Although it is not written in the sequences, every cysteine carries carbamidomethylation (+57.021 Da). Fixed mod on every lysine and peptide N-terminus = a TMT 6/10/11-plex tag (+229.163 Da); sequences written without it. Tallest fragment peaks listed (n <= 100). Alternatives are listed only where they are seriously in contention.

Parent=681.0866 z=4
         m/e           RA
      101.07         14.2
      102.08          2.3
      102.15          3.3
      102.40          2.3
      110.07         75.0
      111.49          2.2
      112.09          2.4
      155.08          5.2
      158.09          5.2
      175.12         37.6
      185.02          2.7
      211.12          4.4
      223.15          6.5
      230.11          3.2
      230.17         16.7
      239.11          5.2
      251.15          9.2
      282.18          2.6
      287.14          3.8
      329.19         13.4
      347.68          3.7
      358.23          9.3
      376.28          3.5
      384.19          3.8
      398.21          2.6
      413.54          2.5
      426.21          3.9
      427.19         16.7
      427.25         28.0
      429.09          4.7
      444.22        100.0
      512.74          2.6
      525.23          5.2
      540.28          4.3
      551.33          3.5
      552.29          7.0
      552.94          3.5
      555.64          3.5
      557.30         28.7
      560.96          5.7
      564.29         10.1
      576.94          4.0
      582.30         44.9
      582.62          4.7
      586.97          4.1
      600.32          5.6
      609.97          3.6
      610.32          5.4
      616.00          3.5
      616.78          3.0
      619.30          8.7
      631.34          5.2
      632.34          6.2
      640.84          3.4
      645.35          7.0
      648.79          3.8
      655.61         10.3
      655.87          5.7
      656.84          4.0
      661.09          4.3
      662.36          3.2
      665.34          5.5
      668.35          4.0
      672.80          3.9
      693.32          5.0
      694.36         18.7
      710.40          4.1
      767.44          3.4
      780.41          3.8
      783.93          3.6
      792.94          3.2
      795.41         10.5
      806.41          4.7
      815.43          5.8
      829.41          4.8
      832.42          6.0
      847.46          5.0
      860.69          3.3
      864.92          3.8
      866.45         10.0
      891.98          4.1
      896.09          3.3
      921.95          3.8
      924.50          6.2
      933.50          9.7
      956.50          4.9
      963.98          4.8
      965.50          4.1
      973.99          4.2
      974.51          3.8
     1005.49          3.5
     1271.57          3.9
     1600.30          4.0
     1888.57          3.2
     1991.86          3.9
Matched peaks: 101.07 is imm. Q, 110.07 is imm. H, 112.09 is imm. R-NH3, 155.08 is internal PG, 158.09 is y_1-NH3, 175.12 is y_1, 211.12 is internal TH-CO, 223.15 is internal HI-CO, 230.17 is whole tag, 239.11 is internal TH, 251.15 is internal HI, 282.18 is internal PAL, 347.68 is y_6²⁺, 358.23 is b_1, 398.21 is y_7²⁺, 426.21 is y_4-H2O, 427.19 is y_4-NH3, 427.25 is b_2-H3PO4, 444.22 is y_4, 525.23 is b_2, 540.28 is y_5-NH3, 552.94 is b_12³⁺, 557.30 is y_5, 619.30 is b_14³⁺, 693.32 is b_4, 694.36 is y_6, 795.41 is y_7, 806.41 is b_5, 815.43 is b_13-H3PO4²⁺, 866.45 is y_8, 963.98 is b_15²⁺, 965.50 is b_16-H3PO4²⁺, 1005.49 is b_16-H2O²⁺
Sequence: QS[+79.9663]PALQHRPM[+15.9949]GQAQATHIPGDR (99%)
Formula: C108[13C]4H183N37[15N]O37PS
Monoisotopic mass: 2720.3169 Da
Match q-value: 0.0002
Residues the ladder does not order: P3-A4, Q6-Q12, A13-Q14, P19-D21

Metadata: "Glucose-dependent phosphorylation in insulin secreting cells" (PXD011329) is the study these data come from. The material is from Rattus norvegicus. Sample conditions: strain: INS-1E; material: cell lysate; medium: Krebs-Ringer bicarbonate HEPES buffer; extract: TiO2 phosphopeptide-enriched; multiplexed conditions: high glucose 16.7 mM and low glucose 2.5 mM at 5, 30 and 60 min. Cleaved with trypsin. Instrument | LTQ Orbitrap Elite.